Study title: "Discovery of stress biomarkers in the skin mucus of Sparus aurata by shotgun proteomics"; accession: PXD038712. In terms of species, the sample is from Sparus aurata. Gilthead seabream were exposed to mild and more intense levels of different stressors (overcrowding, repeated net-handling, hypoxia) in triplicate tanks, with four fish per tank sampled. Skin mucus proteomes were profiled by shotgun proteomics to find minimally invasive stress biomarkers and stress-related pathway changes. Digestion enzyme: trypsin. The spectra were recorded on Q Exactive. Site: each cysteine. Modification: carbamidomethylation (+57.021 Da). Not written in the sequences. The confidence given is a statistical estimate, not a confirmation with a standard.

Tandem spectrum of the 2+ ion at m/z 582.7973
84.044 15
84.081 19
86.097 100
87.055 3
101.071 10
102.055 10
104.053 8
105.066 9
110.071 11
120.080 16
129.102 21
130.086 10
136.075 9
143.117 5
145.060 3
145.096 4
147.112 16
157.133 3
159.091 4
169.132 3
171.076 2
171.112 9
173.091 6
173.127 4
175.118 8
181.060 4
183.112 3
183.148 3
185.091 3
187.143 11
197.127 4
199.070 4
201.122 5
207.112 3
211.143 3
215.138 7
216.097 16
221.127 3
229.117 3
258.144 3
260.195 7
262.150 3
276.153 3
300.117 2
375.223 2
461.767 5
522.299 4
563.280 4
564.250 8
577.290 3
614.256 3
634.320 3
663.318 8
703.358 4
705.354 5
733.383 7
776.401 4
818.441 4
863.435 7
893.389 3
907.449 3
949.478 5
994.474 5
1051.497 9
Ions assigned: 147.11 (y1); 260.20 (y2); 375.22 (y3); 703.36 (y6); 907.45 (y8); 994.47 (y9); 1051.50 (y10); 171.11 (b2); 258.14 (b3); 129.10 (y1-H2O); 130.09 (y1-NH3); 143.12 (a2); 84.08 (immonium K-NH3); 86.10 (immonium L/I); 87.06 (immonium N); 120.08 (immonium F)
Likeliest peptide: IGSGFDNVDIK
ID confidence: very strong
Formula: C51H81N13O18
Monoisotopic mass: 1163.5823 Da
Share of listed intensity explained: 47%
Bonds covered: 7 of 10
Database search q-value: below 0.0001
Source protein: C-terminal binding protein 1 (ctbp1, A0A671VHQ3)
Position in protein: 140-150
Organism: Sparus aurata
Order not fixed by the main ion series: G4-F5, D6-V8